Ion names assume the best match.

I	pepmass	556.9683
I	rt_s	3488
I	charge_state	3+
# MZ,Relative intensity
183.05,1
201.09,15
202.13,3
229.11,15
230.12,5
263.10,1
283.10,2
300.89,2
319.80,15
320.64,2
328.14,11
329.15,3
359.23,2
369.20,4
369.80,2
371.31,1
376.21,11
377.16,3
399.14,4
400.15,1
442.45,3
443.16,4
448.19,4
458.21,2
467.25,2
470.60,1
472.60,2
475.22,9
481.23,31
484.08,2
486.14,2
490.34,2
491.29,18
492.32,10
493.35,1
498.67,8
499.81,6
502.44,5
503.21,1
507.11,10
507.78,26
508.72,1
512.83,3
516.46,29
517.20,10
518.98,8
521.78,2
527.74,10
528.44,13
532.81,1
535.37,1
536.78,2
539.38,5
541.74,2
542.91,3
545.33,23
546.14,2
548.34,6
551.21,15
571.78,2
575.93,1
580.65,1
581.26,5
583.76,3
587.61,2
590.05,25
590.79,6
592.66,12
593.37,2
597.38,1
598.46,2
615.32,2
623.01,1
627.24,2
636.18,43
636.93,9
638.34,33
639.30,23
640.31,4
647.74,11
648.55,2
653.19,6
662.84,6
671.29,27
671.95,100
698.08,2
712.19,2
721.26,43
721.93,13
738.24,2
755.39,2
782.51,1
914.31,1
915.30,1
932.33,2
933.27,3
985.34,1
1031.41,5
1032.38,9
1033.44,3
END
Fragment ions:
376.21: y1
527.74: y7(2+)
592.66: y8(2+)
636.18: y9(2+)
671.29: y10(2+)
721.26: y11(2+)
481.23: y11(3+)
229.11: b2
328.14: b3
399.14: b4
647.74: b12(2+)
359.23: y1-NH3
638.34: b12-H2O(2+)
201.09: a2
518.98: y7-H2O(2+) or y12(3+)
551.21: prec-H2O(3+)
377.16: y1 M+1
400.15: b4 M+1
Best match: DLVASEGLFHSHK[+229.1629]
Estimated confidence: almost certain, 99%
Modified residues: a TMT 6/10/11-plex tag on K13; Matched intensity: 36%; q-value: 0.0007; Protein: Spectrin alpha chain, erythrocytic 1 (SPTA1, P02549); Location: 295-307; Species: Homo sapiens

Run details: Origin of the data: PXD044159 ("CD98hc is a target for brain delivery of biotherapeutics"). This sample is of Homo sapiens origin. The proteins had been digested by trypsin. Fragmentation by CID; spectra measured on Orbitrap Fusion. MS2 resolution: low (0.5 m/z tolerance).